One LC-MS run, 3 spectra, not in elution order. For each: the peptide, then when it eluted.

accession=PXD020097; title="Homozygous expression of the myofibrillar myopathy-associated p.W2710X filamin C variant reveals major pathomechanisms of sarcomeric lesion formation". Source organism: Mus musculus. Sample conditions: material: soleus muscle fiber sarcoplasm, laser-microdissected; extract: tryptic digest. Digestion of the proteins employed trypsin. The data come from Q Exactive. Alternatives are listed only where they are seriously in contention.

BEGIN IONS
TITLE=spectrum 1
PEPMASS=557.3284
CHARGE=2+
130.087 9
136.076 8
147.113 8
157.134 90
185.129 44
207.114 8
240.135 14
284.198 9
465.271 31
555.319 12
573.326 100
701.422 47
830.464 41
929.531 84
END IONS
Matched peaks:
- y1, 147.113
- y5, 573.326
- y6, 701.422
- y7, 830.464
- y8, 929.531
- y8^2, 465.271
- b2, 185.129
- b3, 284.198
- y1-NH3, 130.087
- y5-H2O, 555.319
- a2, 157.134
Peptide: AIVEKPESIK
How sure: 0.99
RT: 27.1 min

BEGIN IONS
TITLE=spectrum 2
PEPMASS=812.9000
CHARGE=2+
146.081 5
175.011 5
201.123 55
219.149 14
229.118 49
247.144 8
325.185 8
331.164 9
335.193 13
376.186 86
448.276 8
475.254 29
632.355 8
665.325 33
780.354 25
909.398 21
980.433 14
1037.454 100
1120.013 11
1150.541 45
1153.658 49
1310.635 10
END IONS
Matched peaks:
- y3, 335.193
- y4, 448.276
- y6, 665.325
- y7, 780.354
- y8, 909.398
- y9, 980.433
- y10, 1037.454
- y11, 1150.541
- b2, 229.118
- b3, 376.186
- b4, 475.254
- a2, 201.123
- int. FV-CO, 219.149
- int. FV, 247.144
Peptide: DIFVLGAEDGC[Carbamidomethyl]ISTK
How sure: 0.99
RT: 77.0 min

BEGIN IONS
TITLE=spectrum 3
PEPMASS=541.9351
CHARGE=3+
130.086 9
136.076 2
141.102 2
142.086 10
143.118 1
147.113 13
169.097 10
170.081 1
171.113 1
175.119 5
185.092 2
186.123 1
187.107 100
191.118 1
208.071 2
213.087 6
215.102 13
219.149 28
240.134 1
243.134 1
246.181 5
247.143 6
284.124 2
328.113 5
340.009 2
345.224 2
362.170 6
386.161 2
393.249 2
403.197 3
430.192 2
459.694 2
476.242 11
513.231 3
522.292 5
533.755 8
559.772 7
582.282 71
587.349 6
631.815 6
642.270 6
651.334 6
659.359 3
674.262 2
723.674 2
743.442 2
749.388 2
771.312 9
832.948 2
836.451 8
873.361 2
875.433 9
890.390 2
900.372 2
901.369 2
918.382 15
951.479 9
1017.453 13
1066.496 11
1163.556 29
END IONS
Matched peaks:
- y1, 147.113
- y2, 246.181
- y3, 393.249
- y4, 522.292
- y5, 651.334
- y6, 836.451
- y7, 951.479
- y7^2, 476.242
- y8, 1066.496
- y8^2, 533.755
- y9, 1163.556
- y9^2, 582.282
- y10^2, 631.815
- b2, 215.102
- b3, 362.170
- y1-NH3, 130.086
- a2, 187.107
- int. PD-CO, 185.092
- int. PD, 213.087
- int. VF-CO, 219.149
- int. VF, 247.143
- int. PDD, 328.113
- int. DK[Carbamidomethyl]E, 430.192
- int. PDDK[Carbamidomethyl], 513.231
- int. PDDK[Carbamidomethyl]E, 642.270
- int. PDDK[Carbamidomethyl]EE, 771.312
Peptide: DVFVPDDK[Carbamidomethyl]EEFVK
How sure: 0.85
RT: 56.6 min